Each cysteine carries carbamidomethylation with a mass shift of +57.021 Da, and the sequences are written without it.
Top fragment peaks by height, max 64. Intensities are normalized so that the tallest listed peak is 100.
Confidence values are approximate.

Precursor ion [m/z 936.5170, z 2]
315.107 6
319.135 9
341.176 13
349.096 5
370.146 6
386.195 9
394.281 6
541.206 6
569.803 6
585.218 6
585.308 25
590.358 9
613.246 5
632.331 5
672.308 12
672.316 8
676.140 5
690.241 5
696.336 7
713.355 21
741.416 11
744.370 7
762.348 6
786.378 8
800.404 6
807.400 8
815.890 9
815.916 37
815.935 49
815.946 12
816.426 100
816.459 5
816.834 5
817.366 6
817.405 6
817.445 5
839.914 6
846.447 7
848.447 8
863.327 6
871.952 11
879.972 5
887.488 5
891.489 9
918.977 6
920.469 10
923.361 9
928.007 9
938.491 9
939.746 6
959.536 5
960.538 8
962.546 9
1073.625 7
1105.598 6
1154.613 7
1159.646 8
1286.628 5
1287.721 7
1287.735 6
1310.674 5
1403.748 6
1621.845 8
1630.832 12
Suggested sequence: LKPMDQSLLQEELLSK
Estimated confidence: 0.99
Competing matches: n/a
Elemental formula: C82H142N20O27S
Precursor error: +6.4 ppm
Cleavages seen: 8 of 15
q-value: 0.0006
Source protein: Uncharacterized protein (NEF87_004051, A0ABY6HWK5)
Residues: 251-266
Protein's organism: Candidatus Lokiarchaeum
Marked peaks:
315.107 6 ?
319.135 9 ?
341.176 13 ?
349.096 5 ?
370.146 6 ?
386.195 9 ?
394.281 6 ?
541.206 6 ?
569.803 6 ?
585.218 6 ?
585.308 25 b(5)
590.358 9 ?
613.246 5 ?
632.331 5 ?
672.308 12 ?
672.316 8 ?
676.140 5 ?
690.241 5 ?
696.336 7 b(6)-NH3
713.355 21 b(6)
741.416 11 ?
744.370 7 ?
762.348 6 ?
786.378 8 ?
800.404 6 b(7)
807.400 8 y(14)-NH3^2+
815.890 9 ?
815.916 37 y(14)^2+
815.935 49 ?
815.946 12 ?
816.426 100 ?
816.459 5 ?
816.834 5 ?
817.366 6 ?
817.405 6 ?
817.445 5 ?
839.914 6 ?
846.447 7 y(7)
848.447 8 ?
863.327 6 ?
871.952 11 ?
879.972 5 y(15)^2+
887.488 5 ?
891.489 9 ?
918.977 6 ?
920.469 10 ?
923.361 9 ?
928.007 9 prec-NH3^2+
938.491 9 ?
939.746 6 ?
959.536 5 y(8)
960.538 8 ?
962.546 9 ?
1073.625 7 ?
1105.598 6 ?
1154.613 7 b(10)
1159.646 8 y(10)
1286.628 5 ?
1287.721 7 y(11)
1287.735 6 ?
1310.674 5 ?
1403.748 6 ?
1621.845 8 b(14)-NH3
1630.832 12 y(14)

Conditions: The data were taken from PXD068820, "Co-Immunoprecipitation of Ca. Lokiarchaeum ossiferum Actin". Sample origin: Candidatus Lokiarchaeum ossiferum. Sample details: material: formaldehyde-crosslinked cell lysate; treatment: anti-Lokiactin antibody pull-down; extract: immunoprecipitation, on-bead digest. Digestion of the proteins employed trypsin. The experiment used timsTOF HT as its mass spectrometer.